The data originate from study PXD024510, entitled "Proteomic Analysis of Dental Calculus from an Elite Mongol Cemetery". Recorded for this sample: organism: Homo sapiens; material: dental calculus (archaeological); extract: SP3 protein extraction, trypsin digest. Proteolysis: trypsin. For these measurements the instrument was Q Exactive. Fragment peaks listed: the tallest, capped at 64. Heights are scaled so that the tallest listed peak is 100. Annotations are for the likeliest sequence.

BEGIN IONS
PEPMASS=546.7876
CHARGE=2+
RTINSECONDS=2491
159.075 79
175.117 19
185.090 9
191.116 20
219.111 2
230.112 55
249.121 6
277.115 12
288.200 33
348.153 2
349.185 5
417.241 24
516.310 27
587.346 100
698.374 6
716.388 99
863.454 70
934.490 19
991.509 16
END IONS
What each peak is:
mz,ion
587.346,y5
716.388,y6
159.075,b2
863.454,y7
230.112,b3
288.200,y2
516.310,y4
417.241,y3
191.116,internal-AF-28
934.490,y8
175.117,y1
991.509,y9
277.115,internal-FE
698.374,y6-18
249.121,internal-FE-28
219.111,internal-AF
348.153,internal-AFE
Top hit: TGAFEAVELR
Reliability: high
Other contenders: none close
Modified residues: none
Molecular formula: C48H77N13O16
Monoisotopic mass: 1091.5611 Da
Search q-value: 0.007
Precursor neutral mass: 1091.561 Da
Termini: one end was not made by the enzyme
Residues the ladder does not order: none